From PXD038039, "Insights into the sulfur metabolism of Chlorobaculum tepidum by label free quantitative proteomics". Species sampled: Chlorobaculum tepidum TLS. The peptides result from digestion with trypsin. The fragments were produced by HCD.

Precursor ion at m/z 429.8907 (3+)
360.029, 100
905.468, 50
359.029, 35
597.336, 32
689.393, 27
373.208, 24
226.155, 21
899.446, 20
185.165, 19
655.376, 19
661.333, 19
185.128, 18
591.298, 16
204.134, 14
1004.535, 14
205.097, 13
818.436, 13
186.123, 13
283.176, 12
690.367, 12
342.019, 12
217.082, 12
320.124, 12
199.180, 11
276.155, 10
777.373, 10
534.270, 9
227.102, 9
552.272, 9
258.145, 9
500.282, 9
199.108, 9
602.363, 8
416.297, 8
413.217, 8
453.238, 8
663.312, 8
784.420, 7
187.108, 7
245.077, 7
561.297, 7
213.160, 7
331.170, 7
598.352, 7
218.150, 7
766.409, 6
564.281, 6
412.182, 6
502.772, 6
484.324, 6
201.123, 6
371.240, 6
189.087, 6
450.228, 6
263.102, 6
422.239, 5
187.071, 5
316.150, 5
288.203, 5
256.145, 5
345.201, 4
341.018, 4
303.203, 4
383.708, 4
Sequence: AIGFDEGPKPEK
Assignment confidence: firm
Modifications: none
Elemental formula: C58H90N14O19
Cleavages seen: 7 of 11
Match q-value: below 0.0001
Source protein: Cytidine and deoxycytidylate deaminase family protein (CT0994, Q8KDQ1)
Residues: 142-153
Precursor neutral mass: 1286.650 Da
Marked peaks:
276.155,y2
373.208,y3
187.108,y3++
598.352,y5
655.376,y6
784.420,y7
899.446,y8
450.228,y8++
552.272,y10++
185.128,b2
258.145,y2-H2O
766.409,y7-H2O
383.708,y7-H2O++
Further peaks fit a co-eluting peptide: VAIVSESGEIRK (3+, m/z 429.91): y3 416.297, y5 602.363, y6 689.393, y7 818.436, y8 905.468, y9 1004.535